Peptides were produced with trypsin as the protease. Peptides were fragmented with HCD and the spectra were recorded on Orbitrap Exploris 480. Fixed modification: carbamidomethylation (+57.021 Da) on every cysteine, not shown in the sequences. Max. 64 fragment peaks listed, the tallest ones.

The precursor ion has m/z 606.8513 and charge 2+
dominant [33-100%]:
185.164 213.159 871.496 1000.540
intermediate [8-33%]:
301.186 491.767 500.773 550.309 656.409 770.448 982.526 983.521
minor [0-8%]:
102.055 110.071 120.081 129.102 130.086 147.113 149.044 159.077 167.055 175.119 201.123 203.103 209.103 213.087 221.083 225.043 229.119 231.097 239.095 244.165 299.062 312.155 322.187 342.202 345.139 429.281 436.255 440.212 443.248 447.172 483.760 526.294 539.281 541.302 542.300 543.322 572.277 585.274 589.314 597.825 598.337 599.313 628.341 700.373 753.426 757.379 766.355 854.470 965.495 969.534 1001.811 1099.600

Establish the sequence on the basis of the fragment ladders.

The precursor has m/z 606.8513 and charge 2+, which gives a neutral mass of 1211.688 Da.

y ladder from the C-terminus, baseline water + proton = 19.018:
y1 147.113: +128.095 = K
y2 244.165: +97.052 = P
y3 301.186: +57.021 = G
y4 429.281: +128.095 = K
y5 543.322: +114.041 = N
y6 656.409: +113.087 = L/I
y7 770.448: +114.039 = N
y8 871.496: +101.048 = T
y9 1000.540: +129.044 = E
y10 1099.600: +99.060 = V
Last y ion to MH+: 113.10 = L/I

The b series goes from the N-terminus, and its starting value is a proton (1.007):
b2 213.159: +212.152 = a gap consistent with L/I + V
b3 342.202: +129.043 = E
b4 443.248: +101.046 = T
b 969.534: +526.286 = an unresolved gap
From: last b ion; to: whole peptide (MH+ - H2O); difference: 225.15 = a gap consistent with K + P

The spectrum is assigned to LVETNLNKGPK, calculated mass 1211.687 Da. The steps do not tell L from I, so the letters chosen there are not shown by the ladders.

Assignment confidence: 99%
Ion assignments:
mz,ion
102.055,imm(E)
129.102,y(1)-H2O
130.086,y(1)-NH3
147.113,y(1)
185.164,a(2)
201.123,int VE-CO
203.103,int ET-CO
213.087,int ET-H2O
213.159,b(2)
229.119,int VE
231.097,int ET
244.165,y(2)
301.186,y(3)
342.202,b(3)
345.139,int ETN
429.281,y(4)
436.255,y(8)++
443.248,b(4)
491.767,y(9)-H2O++
500.773,y(9)++
526.294,y(5)-NH3
539.281,b(5)-H2O
541.302,y(10)-H2O++
543.322,y(5)
550.309,y(10)++
598.337,parent-NH3++
656.409,y(6)
753.426,y(7)-NH3
770.448,y(7)
854.470,y(8)-NH3
871.496,y(8)
969.534,b(9)
982.526,y(9)-H2O
983.521,y(9)-NH3
1000.540,y(9)
1099.600,y(10)